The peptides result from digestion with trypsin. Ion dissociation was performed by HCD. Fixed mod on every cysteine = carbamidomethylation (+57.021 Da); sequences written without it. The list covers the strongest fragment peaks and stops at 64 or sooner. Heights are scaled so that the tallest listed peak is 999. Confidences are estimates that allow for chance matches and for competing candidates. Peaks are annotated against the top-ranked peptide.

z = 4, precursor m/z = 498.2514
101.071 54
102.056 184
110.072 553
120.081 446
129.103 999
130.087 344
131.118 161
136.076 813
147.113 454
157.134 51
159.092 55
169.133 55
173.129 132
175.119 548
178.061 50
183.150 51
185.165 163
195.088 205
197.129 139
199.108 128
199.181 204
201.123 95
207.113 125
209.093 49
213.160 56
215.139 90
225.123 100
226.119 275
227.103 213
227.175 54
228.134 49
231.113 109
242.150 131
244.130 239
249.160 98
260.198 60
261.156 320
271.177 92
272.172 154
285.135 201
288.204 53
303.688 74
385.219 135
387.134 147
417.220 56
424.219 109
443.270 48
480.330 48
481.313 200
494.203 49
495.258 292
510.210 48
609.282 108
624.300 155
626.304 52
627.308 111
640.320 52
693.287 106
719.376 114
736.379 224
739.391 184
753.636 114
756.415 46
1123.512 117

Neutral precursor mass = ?
1988.976 Da. Working: subtract the proton mass 1.00728 from the m/z, then multiply by 4.

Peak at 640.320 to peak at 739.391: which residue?
Spacing 99.071 -> valine (V), residue mass 99.068.

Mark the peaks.
y1 +K = 147.11; y2 +N = 261.16; y3 +Y = 424.22; y4 +A = 495.26; y5 +E = 624.30; y9 = 1123.51; y10++ +K = 626.30; b2 +LQ = 242.15; b5 +FHN = 640.32; b6 +V = 739.39; b10++ = 627.31; y1-H2O = 129.10; y1-NH3 = 130.09; y2-NH3 = 244.13; y6-H2O = 719.38; b2-NH3 = 225.12; int PE-CO = 199.11; int PE-H2O = 209.09; int PE = 227.10; int FH = 285.14; int PEC = 387.13; imm. Q = 101.07; imm. E = 102.06; imm. H = 110.07; imm. F = 120.08; imm. Y = 136.08

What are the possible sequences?
#1 LQFHNVKPECLEAYNK, 98%

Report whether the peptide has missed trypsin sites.
No, none.

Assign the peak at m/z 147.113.
Peak m/z 147.113 -> y1: the last residue (K), charge 1+.

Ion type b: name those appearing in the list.
b2, b5, b6 and b10.

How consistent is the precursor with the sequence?
Calc. m/z 498.2517, error -0.7 ppm.